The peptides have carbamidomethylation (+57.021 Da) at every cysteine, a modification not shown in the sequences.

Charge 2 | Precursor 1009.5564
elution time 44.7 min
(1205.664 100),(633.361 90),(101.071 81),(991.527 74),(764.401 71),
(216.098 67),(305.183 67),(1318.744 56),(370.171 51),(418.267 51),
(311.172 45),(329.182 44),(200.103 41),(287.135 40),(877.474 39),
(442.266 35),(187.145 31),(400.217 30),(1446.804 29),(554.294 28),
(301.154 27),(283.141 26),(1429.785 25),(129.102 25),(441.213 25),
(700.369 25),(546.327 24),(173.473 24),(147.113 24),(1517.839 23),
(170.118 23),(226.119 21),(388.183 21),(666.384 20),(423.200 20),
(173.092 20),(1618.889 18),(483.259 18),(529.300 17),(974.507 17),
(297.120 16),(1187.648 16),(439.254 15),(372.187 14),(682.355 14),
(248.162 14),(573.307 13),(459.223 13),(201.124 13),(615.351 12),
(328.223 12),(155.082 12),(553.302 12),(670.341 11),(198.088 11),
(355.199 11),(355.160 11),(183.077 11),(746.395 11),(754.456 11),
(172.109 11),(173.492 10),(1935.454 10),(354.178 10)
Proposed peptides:
1) ISQATAQIK[+86.0368]NLMSQLGTK	90%
Modifications: hydroxyisobutyrylation on K9
Mass error: +5.2 ppm
Explained intensity: 80%
Bonds covered: 16 of 17
Source protein: Syntaxin-12 (Stx12, Q9ER00)
Location: 36-53
Taxon: Mus musculus
Stretches of unproven order: I1-S2
Identified fragments: 1205.664 y_10+; 633.361 y_6+; 101.071 imm. Q; 991.527 y_9+; 764.401 y_7+; 216.098 int. SQ; 305.183 y_3+; 1318.744 y_11+; 418.267 y_4+; 311.172 b_3-H2O+; 329.182 b_3+; 200.103 int. QA; 287.135 int. SQA; 877.474 y_8+; 442.266 int. IK[+86.0368]N; 400.217 b_4+; 1446.804 y_12+; 554.294 b_6-H2O+; 301.154 int. QAT; 283.141 int. QAT-H2O; 1429.785 y_12-NH3+; 129.102 y_1-H2O+; 700.369 b_7+; 546.327 y_5+; 147.113 y_1+; 1517.839 y_13+; 388.183 int. SQAT; 173.092 int. AT; 1618.889 y_14+; 483.259 b_5-H2O+; 529.300 y_5-NH3+; 974.507 y_9-NH3+; 1187.648 y_10-H2O+; 372.187 int. QATA; 682.355 b_7-H2O+; 248.162 y_2+; 573.307 int. K[+86.0368]NLM; 201.124 b_2+; 615.351 y_6-H2O+; 328.223 int. IK[+86.0368]; 155.082 int. AT-H2O; 198.088 int. SQ-H2O; 746.395 y_7-H2O+; 172.109 int. QA-CO

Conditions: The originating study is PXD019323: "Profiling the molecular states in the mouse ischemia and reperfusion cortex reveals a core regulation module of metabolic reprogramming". The biological material was derived from Mus musculus. Digestion protease: trypsin. Spectra were recorded on Q Exactive Plus using HCD fragmentation.